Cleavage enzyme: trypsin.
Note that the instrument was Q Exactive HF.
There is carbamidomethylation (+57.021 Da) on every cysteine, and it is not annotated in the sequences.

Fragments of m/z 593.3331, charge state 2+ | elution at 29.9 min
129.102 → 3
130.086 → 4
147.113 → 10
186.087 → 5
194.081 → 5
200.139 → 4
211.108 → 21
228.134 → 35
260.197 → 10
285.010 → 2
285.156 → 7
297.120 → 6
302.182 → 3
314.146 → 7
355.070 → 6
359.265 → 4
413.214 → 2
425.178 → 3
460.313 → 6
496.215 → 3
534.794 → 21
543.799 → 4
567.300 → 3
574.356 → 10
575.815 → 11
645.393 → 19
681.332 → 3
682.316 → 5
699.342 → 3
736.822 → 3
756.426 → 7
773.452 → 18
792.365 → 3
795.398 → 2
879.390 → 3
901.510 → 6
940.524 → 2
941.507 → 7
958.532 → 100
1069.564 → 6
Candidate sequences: {"VQGQQANTVIK": "almost certain"}
Modifications: none; Calculated monoisotopic mass: 1184.6513 Da; Matched intensity: 83%; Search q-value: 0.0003; Measured neutral mass: 1184.652 Da; Residues whose order the peaks leave open: none
Matched peaks: 129.102 -> y1-H2O | 130.086 -> y1-NH3 | 147.113 -> y1 | 186.087 -> QG internal | 200.139 -> a2 | 211.108 -> b2-NH3 | 228.134 -> b2 | 260.197 -> y2 | 285.156 -> b3 | 314.146 -> QGQ internal | 359.265 -> y3 | 413.214 -> b4 | 460.313 -> y4 | 534.794 -> y10-H2O^2 | 543.799 -> y10^2 | 574.356 -> y5 | 645.393 -> y6 | 756.426 -> y7-NH3 | 773.452 -> y7 | 901.510 -> y8 | 940.524 -> y9-H2O | 941.507 -> y9-NH3 | 958.532 -> y9 | 1069.564 -> y10-NH3